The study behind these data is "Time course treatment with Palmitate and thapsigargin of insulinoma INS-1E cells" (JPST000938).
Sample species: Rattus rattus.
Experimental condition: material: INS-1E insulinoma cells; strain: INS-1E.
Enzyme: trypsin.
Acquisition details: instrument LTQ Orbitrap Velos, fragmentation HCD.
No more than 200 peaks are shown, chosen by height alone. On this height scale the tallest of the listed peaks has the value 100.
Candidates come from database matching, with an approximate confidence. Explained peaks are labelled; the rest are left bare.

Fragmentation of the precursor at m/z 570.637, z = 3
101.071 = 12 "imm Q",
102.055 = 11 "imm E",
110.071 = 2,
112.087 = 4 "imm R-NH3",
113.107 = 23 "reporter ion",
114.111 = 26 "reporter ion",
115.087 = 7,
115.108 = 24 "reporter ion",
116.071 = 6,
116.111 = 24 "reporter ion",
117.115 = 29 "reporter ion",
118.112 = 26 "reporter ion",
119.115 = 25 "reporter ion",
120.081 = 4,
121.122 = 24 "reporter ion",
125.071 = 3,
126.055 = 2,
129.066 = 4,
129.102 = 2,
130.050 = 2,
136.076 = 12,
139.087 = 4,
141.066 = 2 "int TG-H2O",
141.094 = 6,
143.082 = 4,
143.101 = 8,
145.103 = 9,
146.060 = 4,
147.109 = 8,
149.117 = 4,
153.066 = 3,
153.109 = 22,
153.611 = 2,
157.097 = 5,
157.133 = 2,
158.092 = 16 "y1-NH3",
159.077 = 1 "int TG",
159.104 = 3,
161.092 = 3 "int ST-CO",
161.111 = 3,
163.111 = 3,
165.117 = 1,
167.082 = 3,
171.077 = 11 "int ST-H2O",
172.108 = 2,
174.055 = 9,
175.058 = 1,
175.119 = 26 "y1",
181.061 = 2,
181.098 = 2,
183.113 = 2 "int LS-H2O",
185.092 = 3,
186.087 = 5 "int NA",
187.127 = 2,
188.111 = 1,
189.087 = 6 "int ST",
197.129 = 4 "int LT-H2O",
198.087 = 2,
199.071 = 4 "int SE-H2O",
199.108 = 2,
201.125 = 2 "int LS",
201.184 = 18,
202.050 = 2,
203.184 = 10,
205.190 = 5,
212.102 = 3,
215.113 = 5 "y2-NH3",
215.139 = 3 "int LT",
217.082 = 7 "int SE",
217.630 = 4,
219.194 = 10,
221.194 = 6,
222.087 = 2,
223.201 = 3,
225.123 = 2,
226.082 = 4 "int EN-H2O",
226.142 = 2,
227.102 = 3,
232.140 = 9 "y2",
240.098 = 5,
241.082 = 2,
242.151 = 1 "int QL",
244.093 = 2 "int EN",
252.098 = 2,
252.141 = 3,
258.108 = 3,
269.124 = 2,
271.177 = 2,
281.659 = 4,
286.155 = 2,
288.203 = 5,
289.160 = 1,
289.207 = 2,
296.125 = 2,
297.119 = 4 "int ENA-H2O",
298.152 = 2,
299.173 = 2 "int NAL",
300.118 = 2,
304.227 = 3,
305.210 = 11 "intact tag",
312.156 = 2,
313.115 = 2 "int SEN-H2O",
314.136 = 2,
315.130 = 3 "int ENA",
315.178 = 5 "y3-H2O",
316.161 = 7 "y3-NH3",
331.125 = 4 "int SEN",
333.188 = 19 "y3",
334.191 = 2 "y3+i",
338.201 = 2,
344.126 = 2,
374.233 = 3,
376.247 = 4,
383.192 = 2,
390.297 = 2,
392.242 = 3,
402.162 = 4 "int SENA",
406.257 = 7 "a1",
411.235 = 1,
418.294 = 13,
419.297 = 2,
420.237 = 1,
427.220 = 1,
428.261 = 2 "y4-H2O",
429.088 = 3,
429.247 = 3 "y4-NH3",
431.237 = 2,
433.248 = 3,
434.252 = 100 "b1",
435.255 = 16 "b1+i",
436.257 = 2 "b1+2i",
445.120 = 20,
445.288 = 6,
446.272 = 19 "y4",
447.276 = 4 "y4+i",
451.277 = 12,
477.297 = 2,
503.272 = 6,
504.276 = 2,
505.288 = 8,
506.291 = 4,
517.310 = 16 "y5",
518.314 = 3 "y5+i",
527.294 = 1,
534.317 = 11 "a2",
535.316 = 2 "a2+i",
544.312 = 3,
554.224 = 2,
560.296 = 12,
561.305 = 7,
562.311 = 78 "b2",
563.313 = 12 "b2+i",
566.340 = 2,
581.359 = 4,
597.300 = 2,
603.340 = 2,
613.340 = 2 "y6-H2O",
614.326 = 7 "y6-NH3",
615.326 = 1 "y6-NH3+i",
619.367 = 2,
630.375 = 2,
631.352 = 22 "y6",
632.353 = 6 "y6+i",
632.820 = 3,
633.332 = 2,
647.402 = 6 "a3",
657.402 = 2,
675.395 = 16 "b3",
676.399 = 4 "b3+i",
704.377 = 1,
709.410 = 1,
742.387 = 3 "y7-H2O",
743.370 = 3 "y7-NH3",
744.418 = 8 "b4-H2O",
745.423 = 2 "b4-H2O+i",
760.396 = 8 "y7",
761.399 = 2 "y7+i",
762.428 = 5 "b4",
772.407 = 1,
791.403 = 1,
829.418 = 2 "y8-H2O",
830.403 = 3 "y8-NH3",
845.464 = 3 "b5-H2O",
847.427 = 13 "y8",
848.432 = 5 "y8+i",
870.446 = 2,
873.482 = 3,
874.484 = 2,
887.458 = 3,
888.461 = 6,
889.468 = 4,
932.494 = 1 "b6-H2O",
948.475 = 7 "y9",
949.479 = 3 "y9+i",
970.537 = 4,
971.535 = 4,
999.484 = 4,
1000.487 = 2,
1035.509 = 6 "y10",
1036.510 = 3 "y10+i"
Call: (itraq8)-EQLSTSENALTGR
Estimated confidence: firm, 99%
Other candidates: -
Formula: C63[13C]7H120N21[15N]O27 | Monoisotopic mass: 1708.8898 Da | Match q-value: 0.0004 | Measured neutral mass: 1708.889 Da